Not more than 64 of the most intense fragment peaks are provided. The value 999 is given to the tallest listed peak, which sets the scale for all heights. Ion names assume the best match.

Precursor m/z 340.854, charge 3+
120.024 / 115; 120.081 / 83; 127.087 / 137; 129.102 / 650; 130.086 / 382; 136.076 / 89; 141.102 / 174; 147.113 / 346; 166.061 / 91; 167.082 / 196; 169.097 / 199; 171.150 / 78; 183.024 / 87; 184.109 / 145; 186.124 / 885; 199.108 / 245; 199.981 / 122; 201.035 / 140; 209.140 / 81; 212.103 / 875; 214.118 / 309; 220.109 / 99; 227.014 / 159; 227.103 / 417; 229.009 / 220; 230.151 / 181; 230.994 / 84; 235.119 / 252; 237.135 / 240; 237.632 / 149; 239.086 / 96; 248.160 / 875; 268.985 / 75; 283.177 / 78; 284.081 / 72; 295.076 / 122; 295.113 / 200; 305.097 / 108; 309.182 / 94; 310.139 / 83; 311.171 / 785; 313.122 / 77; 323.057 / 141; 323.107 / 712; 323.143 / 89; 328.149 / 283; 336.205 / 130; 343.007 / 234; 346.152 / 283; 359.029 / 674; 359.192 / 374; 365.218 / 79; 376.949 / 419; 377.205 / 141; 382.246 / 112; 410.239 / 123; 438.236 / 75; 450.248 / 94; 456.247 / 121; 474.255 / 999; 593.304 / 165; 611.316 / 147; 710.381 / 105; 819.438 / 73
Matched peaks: 474.255 y4 | 212.103 b2 | 248.160 y2 | 311.171 b3 | 129.102 y1-H2O | 130.086 y1-NH3 | 359.192 y3-H2O | 147.113 y1 | 328.149 int PET | 230.151 y2-H2O | 593.304 y5-H2O | 237.632 y4++ | 611.316 y5 | 184.109 a2 | 377.205 y3 | 336.205 int VVH | 410.239 b4 | 456.247 y4-H2O | 382.246 a4 | 710.381 y6 | 450.248 int NVVH | 310.139 int PET-H2O | 283.177 a3
Proposed peptides: {"PNVVHPETK": "almost certain"}
Modifications: none
Calculated mass: 1019.5400 Da
Bonds covered: 7 of 8
Species: Aspergillus fumigatus
Peptide ends: one end was not made by the enzyme
Stretches of unproven order: P1-N2

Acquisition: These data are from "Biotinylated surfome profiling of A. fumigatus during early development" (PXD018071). The sample was sourced from Aspergillus fumigatus CEA10. Experimental condition: strain: CEA10; extract: SDS buffer extract. The protease here was trypsin. Spectrometer: Q Exactive HF.